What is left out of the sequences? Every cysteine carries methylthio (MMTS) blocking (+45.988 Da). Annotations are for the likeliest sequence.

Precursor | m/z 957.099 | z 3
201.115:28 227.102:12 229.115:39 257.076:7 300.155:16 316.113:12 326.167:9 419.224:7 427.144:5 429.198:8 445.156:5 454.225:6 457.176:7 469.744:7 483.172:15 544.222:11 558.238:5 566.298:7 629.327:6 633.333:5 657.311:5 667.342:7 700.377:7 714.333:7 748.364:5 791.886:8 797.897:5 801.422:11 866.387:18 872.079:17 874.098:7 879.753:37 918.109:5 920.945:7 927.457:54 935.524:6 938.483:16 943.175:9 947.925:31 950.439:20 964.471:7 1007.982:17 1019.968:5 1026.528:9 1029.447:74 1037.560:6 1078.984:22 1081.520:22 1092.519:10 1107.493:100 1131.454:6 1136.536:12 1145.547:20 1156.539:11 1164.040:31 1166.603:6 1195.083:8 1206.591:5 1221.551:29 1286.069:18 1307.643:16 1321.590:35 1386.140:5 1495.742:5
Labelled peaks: y(5) 419.22 | y(6) 566.30 | y(7) 667.34 | y(9) 927.46 | b(2) 229.12 | b(3) 300.16 | b(4) 429.20 | b(5) 544.22 | b(10)-H2O 1107.49 | internal AED 316.11 | internal EAED 445.16
Best hit: VEAEDVGVYYCANLQELPYTFGGGTK
Conf.: 0.90
Chemical formula: C128H189N29O42S2 | Intensity explained: 27% | Stretches of unproven order: V1-E2, V6-L17, P18-Y19, G22-K26

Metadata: Enzyme used for proteolysis: trypsin. Acquisition was done on LTQ Orbitrap Elite.